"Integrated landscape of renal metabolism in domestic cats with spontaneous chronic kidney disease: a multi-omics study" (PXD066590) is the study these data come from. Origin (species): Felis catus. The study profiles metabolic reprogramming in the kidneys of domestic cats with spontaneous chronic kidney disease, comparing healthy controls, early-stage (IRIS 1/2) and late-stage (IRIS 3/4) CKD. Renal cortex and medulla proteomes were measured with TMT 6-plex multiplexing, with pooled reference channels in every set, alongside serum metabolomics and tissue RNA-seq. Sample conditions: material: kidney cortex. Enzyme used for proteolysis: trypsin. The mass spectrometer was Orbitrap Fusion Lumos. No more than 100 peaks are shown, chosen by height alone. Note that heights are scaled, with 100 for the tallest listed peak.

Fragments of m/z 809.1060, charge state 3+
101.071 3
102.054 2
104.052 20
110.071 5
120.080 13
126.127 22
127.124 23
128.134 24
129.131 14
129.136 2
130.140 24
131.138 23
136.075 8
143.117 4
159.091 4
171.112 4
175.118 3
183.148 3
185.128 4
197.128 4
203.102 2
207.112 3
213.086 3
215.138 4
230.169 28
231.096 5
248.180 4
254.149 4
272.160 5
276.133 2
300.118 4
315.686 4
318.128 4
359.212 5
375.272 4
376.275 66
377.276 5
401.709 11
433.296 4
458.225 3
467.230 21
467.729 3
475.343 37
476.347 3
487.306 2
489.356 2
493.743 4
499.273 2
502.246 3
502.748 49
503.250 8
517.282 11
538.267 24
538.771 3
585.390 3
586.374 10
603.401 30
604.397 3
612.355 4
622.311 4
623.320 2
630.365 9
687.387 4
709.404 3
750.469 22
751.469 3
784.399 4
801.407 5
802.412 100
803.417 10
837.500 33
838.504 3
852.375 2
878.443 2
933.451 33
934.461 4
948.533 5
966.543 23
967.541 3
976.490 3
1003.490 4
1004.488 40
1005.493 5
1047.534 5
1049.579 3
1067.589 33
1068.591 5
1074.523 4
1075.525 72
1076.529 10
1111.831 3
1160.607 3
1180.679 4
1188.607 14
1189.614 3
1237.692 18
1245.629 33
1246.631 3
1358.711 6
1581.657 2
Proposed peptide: (tmt)-EGTIGDMAALGITESFQVK(tmt)
Confidence: 0.99
Runners-up: none
Chemical formula: C101[13C]8H179N23[15N]2O34S
Monoisotopic mass: 2424.2976 Da
Precursor error: -0.6 ppm
Species: Felis catus
Order taken from the database: G2-T3
Assigned peaks: 101.071 [imm Q], 102.054 [imm E], 104.052 [imm M], 120.080 [imm F], 126.127 [reporter], 127.124 [reporter], 128.134 [reporter], 129.131 [reporter], 129.136 [reporter], 130.140 [reporter], 131.138 [reporter], 143.117 [int. IG-CO], 171.112 [int. IG], 185.128 [int. AL], 197.128 [int. TI-H2O], 203.102 [int. TE-CO], 213.086 [int. TE-H2O], 215.138 [int. TI], 230.169 [intact tag], 231.096 [int. TE], 254.149 [int. GTI-H2O], 272.160 [int. GTI], 276.133 [int. FQ], 300.118 [int. TES-H2O], 318.128 [int. TES], 359.212 [b1], 376.275 [y1], 377.276 [y1 13C], 475.343 [y2], 476.347 [y2 13C], 499.273 [b3-H2O], 517.282 [b3], 585.390 [y3-H2O], 586.374 [y3-NH3], 603.401 [y3], 612.355 [b4-H2O], 630.365 [b4], 687.387 [b5], 750.469 [y4], 751.469 [y4 13C], 784.399 [b6-H2O], 802.412 [b6], 803.417 [b6 13C], 837.500 [y5], 838.504 [y5 13C], 933.451 [b7], 934.461 [b7 13C], 948.533 [y6-H2O], 966.543 [y6], 967.541 [y6 13C], 976.490 [a8], 1004.488 [b8], 1005.493 [b8 13C], 1047.534 [a9], 1049.579 [y7-H2O], 1067.589 [y7], 1068.591 [y7 13C], 1075.525 [b9], 1076.529 [b9 13C], 1180.679 [y8], 1188.607 [b10], 1189.614 [b10 13C], 1237.692 [y9], 1245.629 [b11], 1246.631 [b11 13C], 1358.711 [b12]